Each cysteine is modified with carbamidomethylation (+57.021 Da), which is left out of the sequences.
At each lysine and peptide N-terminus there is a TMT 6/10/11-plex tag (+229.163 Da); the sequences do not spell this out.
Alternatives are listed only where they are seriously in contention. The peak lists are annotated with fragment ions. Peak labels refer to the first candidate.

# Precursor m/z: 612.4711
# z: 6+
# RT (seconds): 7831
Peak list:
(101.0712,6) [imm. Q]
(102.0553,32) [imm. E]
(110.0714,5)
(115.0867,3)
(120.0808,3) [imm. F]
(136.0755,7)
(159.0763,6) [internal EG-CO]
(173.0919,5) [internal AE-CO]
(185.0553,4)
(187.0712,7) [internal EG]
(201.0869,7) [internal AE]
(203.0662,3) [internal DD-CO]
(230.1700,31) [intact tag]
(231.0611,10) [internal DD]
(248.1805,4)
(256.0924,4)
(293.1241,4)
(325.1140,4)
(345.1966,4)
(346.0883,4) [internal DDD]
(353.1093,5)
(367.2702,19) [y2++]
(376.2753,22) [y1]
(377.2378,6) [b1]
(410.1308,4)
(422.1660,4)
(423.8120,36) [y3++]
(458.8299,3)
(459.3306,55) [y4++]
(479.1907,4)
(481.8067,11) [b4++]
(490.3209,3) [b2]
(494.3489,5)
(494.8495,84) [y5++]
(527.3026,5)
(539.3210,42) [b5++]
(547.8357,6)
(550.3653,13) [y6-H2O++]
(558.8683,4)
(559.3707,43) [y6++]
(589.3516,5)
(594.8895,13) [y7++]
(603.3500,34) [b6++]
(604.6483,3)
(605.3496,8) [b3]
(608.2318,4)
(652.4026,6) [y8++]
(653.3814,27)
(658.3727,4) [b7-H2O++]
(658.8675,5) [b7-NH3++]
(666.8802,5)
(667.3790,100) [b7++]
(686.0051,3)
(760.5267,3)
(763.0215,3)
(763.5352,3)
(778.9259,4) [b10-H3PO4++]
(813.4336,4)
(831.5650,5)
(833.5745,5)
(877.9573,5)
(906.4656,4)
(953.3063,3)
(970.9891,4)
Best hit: FIDKDQQPS(ph)GS(ph)EGEDDDAEAALKK
Certainty: very strong
Chemical formula: C140[13C]16H251N33[15N]4O59P2
Theoretical neutral mass: 3668.7671 Da
Error: +4.3 ppm
Explained intensity: 79%
Bonds covered: 15 of 23
From protein: THUMP domain-containing protein 1 (Thumpd1, Q99J36)
Residues: 78-101
Species: Mus musculus
Order not fixed by the main ion series: P8-D16

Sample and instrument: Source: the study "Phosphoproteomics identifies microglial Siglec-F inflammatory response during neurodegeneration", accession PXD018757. The sample derives from Mus musculus. Sample details: method: TMT labelled, phosphopeptide enrichment, LC-MS/MS. Proteins were cut into peptides with trypsin. For these spectra the fragmentation method was HCD.